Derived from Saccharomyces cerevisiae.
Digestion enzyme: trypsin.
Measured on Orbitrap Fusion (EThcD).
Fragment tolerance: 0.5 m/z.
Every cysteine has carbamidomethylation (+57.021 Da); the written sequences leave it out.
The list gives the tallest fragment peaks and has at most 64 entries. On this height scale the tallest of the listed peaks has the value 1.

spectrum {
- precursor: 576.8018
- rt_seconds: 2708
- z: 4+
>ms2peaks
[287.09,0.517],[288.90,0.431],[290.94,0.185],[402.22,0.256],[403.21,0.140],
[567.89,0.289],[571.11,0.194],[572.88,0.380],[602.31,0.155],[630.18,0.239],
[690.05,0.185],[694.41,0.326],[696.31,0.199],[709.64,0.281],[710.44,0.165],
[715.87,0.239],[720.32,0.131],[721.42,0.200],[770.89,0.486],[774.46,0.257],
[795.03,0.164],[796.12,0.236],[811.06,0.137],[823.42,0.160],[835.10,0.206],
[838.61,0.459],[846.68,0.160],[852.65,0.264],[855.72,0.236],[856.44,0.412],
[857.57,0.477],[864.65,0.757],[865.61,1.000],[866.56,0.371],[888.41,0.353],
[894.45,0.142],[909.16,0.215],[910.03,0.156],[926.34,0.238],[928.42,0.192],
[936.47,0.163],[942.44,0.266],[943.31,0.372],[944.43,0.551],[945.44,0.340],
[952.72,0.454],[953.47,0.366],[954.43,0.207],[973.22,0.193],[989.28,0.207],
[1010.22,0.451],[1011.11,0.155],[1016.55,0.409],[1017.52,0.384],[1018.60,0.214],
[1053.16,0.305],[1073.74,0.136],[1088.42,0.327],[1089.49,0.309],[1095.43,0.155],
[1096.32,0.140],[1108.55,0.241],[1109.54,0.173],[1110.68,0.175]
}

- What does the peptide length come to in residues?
  19 amino acid residues.

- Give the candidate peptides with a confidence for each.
  - LRDEVSGNNLYVYYIETKK | very strong, 99%

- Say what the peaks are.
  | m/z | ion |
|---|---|
| 287.09 | c2 |
| 402.22 | c3 |
| 602.31 | z5 |
| 630.18 | c5 |
| 709.64 | z11++ |
| 770.89 | c13++ |
| 774.46 | c7 or y12++ |
| 795.03 | z13++ |
| 838.61 | z14++ |
| 846.68 | y14++ |
| 852.65 | c14++ |
| 888.41 | c8 |
| 909.16 | c15++ |
| 928.42 | z7 |
| 944.43 | y7 |
| 952.72 | z16++ |
| 1010.22 | z17++ |
| 1088.42 | c18++ or z18++ |

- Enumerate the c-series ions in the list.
  c2, c3, c5, c8, c13, c14 and c15.